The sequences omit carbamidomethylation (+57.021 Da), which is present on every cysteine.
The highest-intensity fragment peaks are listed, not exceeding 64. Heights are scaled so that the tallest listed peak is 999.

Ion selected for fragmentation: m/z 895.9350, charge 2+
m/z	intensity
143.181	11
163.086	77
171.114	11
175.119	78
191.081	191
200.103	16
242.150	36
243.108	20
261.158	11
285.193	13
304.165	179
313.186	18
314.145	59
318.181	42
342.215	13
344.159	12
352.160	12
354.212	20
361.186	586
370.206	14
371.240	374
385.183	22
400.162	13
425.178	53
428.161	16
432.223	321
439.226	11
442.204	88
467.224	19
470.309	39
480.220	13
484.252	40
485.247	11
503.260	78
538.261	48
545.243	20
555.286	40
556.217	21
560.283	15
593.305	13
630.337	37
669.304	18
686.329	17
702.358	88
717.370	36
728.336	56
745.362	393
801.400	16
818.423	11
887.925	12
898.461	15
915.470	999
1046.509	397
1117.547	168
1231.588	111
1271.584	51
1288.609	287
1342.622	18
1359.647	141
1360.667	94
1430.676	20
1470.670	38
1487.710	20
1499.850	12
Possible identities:
- [Carbamyl]-FLGAAGNAMPTSCVPVR (90%)
Calculated mass: 1789.8604 Da | Mass error: -2.7 ppm | Intensity explained: 86% | Bond coverage: 15 of 16 | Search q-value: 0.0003 | Measured neutral mass: 1789.855 Da | Order not shown by the fragments: P15-V16
Fragment ions:
163.086 → a1
171.114 → internal LG
175.119 → y1
191.081 → b1
200.103 → internal GAA
242.150 → internal LGA
243.108 → internal AGN
304.165 → b2
313.186 → internal LGAA
314.145 → internal AAGN
354.212 → y3-NH3
361.186 → b3
371.240 → y3
432.223 → b4
470.309 → y4
485.247 → b5-H2O
503.260 → b5
560.283 → b6
630.337 → y5
717.370 → y6
728.336 → b8-NH3
745.362 → b8
818.423 → y7
915.470 → y8
1046.509 → y9
1117.547 → y10
1231.588 → y11
1271.584 → y12-NH3
1288.609 → y12
1342.622 → y13-NH3
1359.647 → y13
1430.676 → y14
1470.670 → y15-NH3
1487.710 → y15

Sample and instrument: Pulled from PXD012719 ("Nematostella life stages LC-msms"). Species: Nematostella vectensis. The protease used was trypsin. Fragmentation by HCD; spectra measured on Q Exactive.